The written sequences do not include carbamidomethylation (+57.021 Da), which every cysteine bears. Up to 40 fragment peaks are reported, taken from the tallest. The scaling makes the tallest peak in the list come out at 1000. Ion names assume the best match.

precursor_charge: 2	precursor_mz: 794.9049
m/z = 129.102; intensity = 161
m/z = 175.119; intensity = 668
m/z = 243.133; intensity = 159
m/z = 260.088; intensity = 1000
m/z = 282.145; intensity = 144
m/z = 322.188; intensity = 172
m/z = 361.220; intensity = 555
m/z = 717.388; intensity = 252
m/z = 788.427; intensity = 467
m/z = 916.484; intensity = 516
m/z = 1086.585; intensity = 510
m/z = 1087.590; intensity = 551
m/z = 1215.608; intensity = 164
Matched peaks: 175.119 [y1 +R], 361.220 [y3 +SV], 717.388 [y7], 788.427 [y8 +A], 916.484 [y9 +Q], 1086.585 [y11 +GI], 260.088 [b3 +SGD], 243.133 [internal LE], 1087.590 [y11+i]
ID: SGDLEGIQAGLADSVR at M+1 90%
PTMs: none; Molecular formula: C65H110N20O26; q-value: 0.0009

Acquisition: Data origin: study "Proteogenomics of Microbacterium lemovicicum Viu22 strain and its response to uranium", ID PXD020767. Source organism: Microbacterium sp. LEw-1055. Experimental condition: strain: Viu22. Digestion enzyme: trypsin. The data come from Q Exactive HF.